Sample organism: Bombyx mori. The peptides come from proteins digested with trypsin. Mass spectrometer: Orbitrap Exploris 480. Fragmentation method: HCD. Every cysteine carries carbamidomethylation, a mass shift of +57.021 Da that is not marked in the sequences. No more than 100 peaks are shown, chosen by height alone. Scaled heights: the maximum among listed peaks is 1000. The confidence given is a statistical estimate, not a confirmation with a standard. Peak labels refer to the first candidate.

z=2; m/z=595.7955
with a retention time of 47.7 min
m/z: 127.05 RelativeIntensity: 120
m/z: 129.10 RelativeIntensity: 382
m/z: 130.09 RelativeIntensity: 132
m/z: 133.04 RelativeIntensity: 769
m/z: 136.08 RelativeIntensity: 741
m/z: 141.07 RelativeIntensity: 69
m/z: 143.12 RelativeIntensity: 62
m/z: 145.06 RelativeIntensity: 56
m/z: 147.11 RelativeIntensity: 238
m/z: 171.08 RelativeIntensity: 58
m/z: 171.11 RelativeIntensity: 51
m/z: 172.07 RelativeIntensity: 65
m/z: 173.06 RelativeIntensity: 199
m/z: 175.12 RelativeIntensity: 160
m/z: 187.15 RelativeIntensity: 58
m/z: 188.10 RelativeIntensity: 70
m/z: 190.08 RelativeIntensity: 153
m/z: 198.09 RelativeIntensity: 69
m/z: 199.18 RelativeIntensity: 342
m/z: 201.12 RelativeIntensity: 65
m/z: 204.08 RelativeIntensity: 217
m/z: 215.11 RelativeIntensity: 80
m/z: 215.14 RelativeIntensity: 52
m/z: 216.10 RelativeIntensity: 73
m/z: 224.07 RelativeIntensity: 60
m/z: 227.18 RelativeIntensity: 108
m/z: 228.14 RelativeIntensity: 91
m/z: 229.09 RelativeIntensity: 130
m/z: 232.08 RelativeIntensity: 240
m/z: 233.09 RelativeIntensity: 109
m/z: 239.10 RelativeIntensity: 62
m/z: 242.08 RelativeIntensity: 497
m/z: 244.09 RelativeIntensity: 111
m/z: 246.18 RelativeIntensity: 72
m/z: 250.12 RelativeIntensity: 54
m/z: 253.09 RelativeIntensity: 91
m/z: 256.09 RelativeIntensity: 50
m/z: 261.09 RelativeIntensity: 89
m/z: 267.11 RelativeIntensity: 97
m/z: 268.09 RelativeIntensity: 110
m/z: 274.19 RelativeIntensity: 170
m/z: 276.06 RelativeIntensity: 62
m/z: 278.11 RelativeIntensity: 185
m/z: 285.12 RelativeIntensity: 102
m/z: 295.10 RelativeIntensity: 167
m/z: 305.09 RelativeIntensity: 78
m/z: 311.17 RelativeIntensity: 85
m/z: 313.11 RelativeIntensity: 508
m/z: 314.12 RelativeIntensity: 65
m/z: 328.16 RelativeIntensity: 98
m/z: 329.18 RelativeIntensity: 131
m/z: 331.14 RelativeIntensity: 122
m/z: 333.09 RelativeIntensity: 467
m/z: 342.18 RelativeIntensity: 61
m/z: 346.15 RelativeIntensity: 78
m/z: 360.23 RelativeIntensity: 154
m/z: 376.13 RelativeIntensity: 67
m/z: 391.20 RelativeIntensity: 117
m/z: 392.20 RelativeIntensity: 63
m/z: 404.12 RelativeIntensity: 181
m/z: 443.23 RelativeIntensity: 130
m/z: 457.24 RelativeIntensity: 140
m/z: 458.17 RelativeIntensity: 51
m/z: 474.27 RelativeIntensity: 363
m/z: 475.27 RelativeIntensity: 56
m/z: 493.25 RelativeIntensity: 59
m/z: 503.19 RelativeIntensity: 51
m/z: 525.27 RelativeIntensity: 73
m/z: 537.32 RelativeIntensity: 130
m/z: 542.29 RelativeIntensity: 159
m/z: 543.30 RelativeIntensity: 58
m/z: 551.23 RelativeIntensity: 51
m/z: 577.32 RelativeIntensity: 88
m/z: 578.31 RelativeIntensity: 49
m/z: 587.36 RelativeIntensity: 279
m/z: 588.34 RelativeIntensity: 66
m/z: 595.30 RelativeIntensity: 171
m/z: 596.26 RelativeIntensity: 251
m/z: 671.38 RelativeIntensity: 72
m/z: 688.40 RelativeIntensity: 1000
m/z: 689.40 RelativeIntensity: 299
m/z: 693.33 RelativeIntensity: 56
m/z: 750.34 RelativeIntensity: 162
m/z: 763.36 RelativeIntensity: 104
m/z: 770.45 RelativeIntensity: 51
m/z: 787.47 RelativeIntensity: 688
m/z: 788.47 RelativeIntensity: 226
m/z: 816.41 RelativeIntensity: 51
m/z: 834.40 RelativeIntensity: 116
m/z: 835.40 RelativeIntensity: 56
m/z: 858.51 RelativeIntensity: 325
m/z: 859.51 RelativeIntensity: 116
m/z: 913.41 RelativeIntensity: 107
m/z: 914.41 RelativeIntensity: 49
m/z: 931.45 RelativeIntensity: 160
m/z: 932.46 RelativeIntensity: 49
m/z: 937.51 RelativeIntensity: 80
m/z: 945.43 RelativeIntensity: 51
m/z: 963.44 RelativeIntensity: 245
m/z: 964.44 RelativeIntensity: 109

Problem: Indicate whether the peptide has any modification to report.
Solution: No, there is none to report.

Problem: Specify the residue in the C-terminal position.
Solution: K (lysine).

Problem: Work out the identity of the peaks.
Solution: [(147.11, "y1"), (246.18, "y2"), (360.23, "y3"), (474.27, "y4"), (587.36, "y5"), (688.40, "y6"), (787.47, "y7"), (858.51, "y8"), (173.06, "b2"), (333.09, "b3"), (404.12, "b4"), (503.19, "b5"), (129.10, "y1-H2O"), (130.09, "y1-NH3"), (457.24, "y4-NH3"), (671.38, "y6-NH3"), (145.06, "a2"), (305.09, "a3"), (376.13, "a4"), (311.17, "internal TIN-H2O"), (328.16, "internal NNV"), (329.18, "internal TIN"), (331.14, "internal CAV"), (342.18, "internal INN"), (443.23, "internal TINN"), (133.04, "C(cam) immonium"), (475.27, "y4 M+1"), (689.40, "y6 M+1"), (788.47, "y7 M+1"), (859.51, "y8 M+1")]

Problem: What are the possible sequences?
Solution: GDCAVTINNVK, probability 99%

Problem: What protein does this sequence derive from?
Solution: Immunoglobulin domain-containing protein (A0A8R2C6M8), residues 189 to 199; number of other genes with the same peptide: 1.